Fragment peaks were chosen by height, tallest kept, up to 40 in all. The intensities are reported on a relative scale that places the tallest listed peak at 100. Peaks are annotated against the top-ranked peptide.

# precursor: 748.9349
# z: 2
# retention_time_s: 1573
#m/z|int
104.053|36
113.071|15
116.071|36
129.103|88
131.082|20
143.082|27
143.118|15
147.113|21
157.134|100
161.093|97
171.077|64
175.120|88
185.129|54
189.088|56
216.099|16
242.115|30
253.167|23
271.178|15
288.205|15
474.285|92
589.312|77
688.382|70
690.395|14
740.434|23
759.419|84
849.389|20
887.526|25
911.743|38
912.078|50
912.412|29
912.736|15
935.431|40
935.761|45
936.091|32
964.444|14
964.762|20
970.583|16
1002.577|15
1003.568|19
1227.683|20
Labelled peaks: 175.120 y1; 288.205 y2; 970.583 y9; 1227.683 y11; 271.178 y2-NH3; 253.167 b2-NH3
Peptide call: LREQGVENVLALR, 90%
Precursor mass error: +5.5 ppm | Share of listed intensity explained: 11% | Backbone bonds with an ion: 4 of 12 | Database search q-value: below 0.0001 | Species: Nitratidesulfovibrio vulgaris | Measured neutral mass: 1495.855 Da | Order not shown by the fragments: L1-R2, E3-Q4, G5-A11

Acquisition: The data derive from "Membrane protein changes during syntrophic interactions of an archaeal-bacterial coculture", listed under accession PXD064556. Species in the dataset: Nitratidesulfovibrio vulgaris str. Hildenborough and Methanococcus maripaludis S2. Conditions of this sample: material: whole cells; medium: CCMA medium, anaerobic, 37 °C; time: stationary phase. Proteolytic enzyme: trypsin. Which instrument and fragmentation? Orbitrap Exploris 480 and HCD.